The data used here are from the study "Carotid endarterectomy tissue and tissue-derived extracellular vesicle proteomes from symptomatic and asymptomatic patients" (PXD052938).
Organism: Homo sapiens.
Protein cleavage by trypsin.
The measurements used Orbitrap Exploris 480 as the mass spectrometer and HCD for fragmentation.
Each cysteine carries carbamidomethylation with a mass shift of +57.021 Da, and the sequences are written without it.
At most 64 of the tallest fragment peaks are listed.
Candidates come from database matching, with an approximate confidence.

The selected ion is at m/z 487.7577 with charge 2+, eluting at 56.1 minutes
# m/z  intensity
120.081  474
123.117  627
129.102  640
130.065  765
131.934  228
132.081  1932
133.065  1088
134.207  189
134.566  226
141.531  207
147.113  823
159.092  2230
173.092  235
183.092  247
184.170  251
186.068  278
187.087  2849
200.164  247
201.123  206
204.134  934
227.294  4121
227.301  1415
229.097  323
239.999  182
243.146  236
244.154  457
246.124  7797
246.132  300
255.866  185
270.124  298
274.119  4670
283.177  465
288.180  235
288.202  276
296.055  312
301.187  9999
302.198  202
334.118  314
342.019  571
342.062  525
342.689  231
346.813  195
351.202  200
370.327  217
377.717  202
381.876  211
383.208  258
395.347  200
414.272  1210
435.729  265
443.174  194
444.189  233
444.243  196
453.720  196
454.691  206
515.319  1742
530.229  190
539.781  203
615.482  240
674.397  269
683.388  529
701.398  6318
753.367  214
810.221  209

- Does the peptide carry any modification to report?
  No, there is none to report.

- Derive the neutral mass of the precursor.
  973.501 Da, the result of (m/z minus 1.00728) times 2.

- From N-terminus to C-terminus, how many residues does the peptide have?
  Number of residues: 8.

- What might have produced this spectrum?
  SWWTLPGK [99%]

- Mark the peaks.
  147.113: y1, 204.134: y2, 301.187: y3, 414.272: y4, 515.319: y5, 701.398: y6, 351.202: y6++, 444.243: y7++, 274.119: b2, 129.102: y1-H2O, 283.177: y3-H2O, 683.388: y6-H2O, 342.689: y6-NH3++, 435.729: y7-NH3++, 753.367: b6-H2O, 246.124: a2, 159.092: immonium W